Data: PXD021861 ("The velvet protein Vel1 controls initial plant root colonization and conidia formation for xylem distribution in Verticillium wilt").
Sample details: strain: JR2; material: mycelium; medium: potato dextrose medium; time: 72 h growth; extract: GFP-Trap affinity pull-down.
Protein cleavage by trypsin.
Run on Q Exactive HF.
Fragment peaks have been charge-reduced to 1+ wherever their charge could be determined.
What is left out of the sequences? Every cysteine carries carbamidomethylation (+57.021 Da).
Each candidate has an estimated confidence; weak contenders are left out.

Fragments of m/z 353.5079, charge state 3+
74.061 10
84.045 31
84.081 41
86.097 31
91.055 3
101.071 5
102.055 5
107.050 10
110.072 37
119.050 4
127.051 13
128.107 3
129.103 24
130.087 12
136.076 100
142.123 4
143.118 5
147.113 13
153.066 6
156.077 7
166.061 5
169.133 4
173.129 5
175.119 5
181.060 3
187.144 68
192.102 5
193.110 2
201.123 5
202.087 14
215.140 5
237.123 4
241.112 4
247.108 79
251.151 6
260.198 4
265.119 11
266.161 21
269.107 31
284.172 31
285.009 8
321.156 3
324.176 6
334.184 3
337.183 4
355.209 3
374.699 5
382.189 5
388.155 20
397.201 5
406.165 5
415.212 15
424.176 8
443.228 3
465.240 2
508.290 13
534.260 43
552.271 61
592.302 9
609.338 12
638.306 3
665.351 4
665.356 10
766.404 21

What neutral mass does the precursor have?
It comes to 1057.502 Da, via (m/z − 1.00728) × 3.

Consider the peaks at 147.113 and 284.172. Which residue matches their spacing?
They sit 137.059 apart, and that matches histidine (H) (residue mass 137.059).

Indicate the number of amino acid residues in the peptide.
Length: 8 residues.

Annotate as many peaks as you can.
{"y1 +K": 147.113, "y1^2": 74.061, "y2 +H": 284.172, "y3 +M": 415.212, "y4 +H": 552.271, "y5 +I": 665.356, "y6 +T": 766.404, "y7^2 +Y": 465.240, "y1-18": 129.103, "y1-17": 130.087, "y2-18": 266.161, "y3-18": 397.201, "y4-18": 534.260, "y6-18^2": 374.699, "a1": 102.055, "a2": 265.119, "int(IHM)": 382.189, "int(HMH)": 406.165, "immonium E-18": 84.045, "immonium K-17": 84.081, "immonium L/I": 86.097, "immonium H": 110.072, "immonium Y": 136.076}

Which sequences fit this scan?
EYTIHMHK
How sure: 99%

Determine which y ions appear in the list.
y1, y2, y3, y4, y5, y6 and y7.

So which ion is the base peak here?
The ion immonium Y gives the peak at m/z 136.076; it corresponds to the immonium ion of tyrosine.